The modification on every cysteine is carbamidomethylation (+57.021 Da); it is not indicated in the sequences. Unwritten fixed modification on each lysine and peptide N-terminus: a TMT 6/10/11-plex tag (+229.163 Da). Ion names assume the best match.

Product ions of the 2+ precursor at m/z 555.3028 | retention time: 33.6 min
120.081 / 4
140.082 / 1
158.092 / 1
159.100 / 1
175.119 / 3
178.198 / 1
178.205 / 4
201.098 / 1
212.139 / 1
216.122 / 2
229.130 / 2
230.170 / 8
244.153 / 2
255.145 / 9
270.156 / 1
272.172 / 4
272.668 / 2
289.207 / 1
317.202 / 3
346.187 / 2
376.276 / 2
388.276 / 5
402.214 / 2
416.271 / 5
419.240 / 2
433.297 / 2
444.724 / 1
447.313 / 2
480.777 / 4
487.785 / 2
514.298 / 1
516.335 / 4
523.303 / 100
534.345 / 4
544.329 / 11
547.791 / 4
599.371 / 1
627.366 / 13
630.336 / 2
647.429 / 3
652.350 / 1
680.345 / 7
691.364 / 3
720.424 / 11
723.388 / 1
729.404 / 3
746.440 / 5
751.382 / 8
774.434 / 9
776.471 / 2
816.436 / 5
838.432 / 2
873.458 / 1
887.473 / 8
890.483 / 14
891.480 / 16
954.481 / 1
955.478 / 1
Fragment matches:
  175.119 y1 +R
  272.172 y2 +P
  419.240 y3 +F
  317.202 b1 +S
  416.271 b2 +V
  544.329 b3 +Q
  691.364 b4 +M(+15.99)
  838.432 b5 +F
  158.092 y1-NH3
  255.145 y2-NH3
  402.214 y3-NH3
  630.336 y5-CH4SO
  729.404 y6-CH4SO
  627.366 b4-CH4SO
  774.434 b5-CH4SO
  289.207 a1
  388.276 a2
  516.335 a3
  523.303 precursor-CH4SO^2
  120.081 Imm-F
  230.170 cleaved tag
Candidates, best first:
- SVQM(+15.99)FPR, almost certain, 99%
Precursor mass error: +0.8 ppm; Explained intensity: 60%; Cleavages seen: 6 of 6; Protein: Beta-hexosaminidase subunit beta (Hexb, P20060); Residues: 41-47; Organism: Mus musculus; Residues whose order the peaks leave open: none

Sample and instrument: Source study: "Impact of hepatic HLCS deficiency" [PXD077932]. Material from Mus musculus was analysed. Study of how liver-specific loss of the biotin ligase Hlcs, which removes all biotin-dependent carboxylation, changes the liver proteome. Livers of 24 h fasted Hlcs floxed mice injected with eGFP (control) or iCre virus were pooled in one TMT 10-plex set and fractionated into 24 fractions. Recorded for this sample: run type: fraction series; material: liver; genotype: Hlcs floxed; time: 24 h fasted; tmt mix: eGFP-injected control and iCre-injected Hlcs liver knockout; fraction: 16. The protease used was trypsin. Instrument and fragmentation method: Orbitrap Fusion Lumos, HCD.